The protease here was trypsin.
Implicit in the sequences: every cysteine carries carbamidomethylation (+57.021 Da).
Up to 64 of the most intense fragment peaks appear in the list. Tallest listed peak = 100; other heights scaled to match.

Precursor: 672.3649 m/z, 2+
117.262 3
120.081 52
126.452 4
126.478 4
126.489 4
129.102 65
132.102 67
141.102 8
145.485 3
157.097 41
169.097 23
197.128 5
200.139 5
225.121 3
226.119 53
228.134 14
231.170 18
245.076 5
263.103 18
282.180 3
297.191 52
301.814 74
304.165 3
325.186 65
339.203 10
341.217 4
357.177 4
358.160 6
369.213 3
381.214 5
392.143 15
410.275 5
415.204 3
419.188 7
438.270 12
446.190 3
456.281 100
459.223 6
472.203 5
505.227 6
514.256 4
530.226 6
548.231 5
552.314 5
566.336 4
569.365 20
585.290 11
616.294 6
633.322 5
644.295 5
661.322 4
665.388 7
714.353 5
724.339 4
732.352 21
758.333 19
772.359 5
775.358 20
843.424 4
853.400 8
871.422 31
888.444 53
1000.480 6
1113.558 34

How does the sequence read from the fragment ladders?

Taking the precursor at m/z 672.3649 with its charge of 2+, we get a neutral mass of 1342.715 Da.

y-ion series, C-terminus onward, starting at 19.018 (water plus a proton):
y1 132.102: +113.084 = L/I
y2 231.170: +99.068 = V
y ion 456.281: +225.111 = a gap (could be P + Q, in either order)
y ion 569.365: +113.084 = L/I
MH+ exceeds the last y ion by 774.36, corresponding to a gap that this step does not resolve

b ladder as read from the N-terminus, with a proton (1.007) as the base:
b ion 157.097: +156.090 = a gap (could be R, or G + V, in either order)
b ion 304.165: +147.068 = F
b ion 419.188: +115.023 = D
b ion 548.231: +129.043 = E
b ion 661.322: +113.091 = L/I
b ion 775.358: +114.036 = N
b ion 888.444: +113.086 = L/I
b ion 1113.558: +225.114 = a gap (could be P + Q, in either order)
Subtract the last b ion from the whole peptide (MH+, less water): 212.15 = a gap (could be L/I + V, in either order)

Sequence with mass gaps: <gap 156.090>FDELNL<gap 225.114>VL. L = Leu or Ile.

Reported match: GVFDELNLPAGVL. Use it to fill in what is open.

GV accounts for the 156.090 gap (calc. 156.090).
PAG accounts for the 225.114 gap (calc. 225.111).
Its calculated mass is 1342.713 Da, and the precursor gives 1342.715.

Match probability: 0.99
Assignments: 120.081 = Imm-F | 129.102 = a2+ | 132.102 = y1+ | 141.102 = int(PA-CO) | 157.097 = b2+ | 169.097 = int(PA) | 200.139 = int(LN-CO) | 226.119 = int(PAG) | 228.134 = int(LN) | 231.170 = y2+ | 245.076 = int(DE) | 263.103 = int(FD) | 282.180 = int(LPA) | 304.165 = b3+ | 325.186 = int(NLP) | 339.203 = int(LPAG) | 341.217 = y4-H2O+ | 357.177 = int(ELN) | 358.160 = int(DEL) | 392.143 = int(FDE) | 419.188 = b4+ | 438.270 = int(LNLP) | 456.281 = y5+ | 472.203 = int(DELN) | 505.227 = int(FDEL) | 530.226 = b5-H2O+ | 548.231 = b5+ | 569.365 = y6+ | 633.322 = a6+ | 661.322 = b6+ | 758.333 = b7-NH3+ | 775.358 = b7+ | 871.422 = b8-NH3+ | 888.444 = b8+ | 1113.558 = b11+